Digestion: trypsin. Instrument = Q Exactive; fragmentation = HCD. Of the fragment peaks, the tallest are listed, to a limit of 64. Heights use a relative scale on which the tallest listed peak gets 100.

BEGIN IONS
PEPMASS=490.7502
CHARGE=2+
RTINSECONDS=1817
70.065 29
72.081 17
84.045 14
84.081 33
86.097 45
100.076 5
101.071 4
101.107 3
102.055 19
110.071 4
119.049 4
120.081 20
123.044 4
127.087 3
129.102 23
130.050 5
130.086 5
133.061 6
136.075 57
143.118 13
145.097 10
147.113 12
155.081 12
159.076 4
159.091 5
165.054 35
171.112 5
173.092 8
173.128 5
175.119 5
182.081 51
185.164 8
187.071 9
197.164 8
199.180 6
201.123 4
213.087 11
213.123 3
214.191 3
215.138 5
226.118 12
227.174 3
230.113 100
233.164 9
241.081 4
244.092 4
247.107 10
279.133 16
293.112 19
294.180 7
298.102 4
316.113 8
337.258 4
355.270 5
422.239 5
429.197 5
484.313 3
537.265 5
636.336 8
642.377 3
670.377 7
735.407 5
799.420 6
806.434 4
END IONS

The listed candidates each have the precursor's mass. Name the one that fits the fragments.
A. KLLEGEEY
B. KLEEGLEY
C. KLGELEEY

Chosen: A (KLLEGEEY).

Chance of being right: 95%
Peak annotations: imm. E-H2O 84.05; imm. K-NH3 84.08; imm. L/I 86.10; a(1) 101.11; imm. E 102.06; imm. Y 136.08; y(1) 182.08; a(2) 214.19; y(2)-H2O 293.11; internal EGE-H2O 298.10; internal EGE 316.11; b(3)-H2O 337.26; b(3) 355.27; internal LEGE 429.20; b(4) 484.31; b(6) 670.38; b(7) 799.42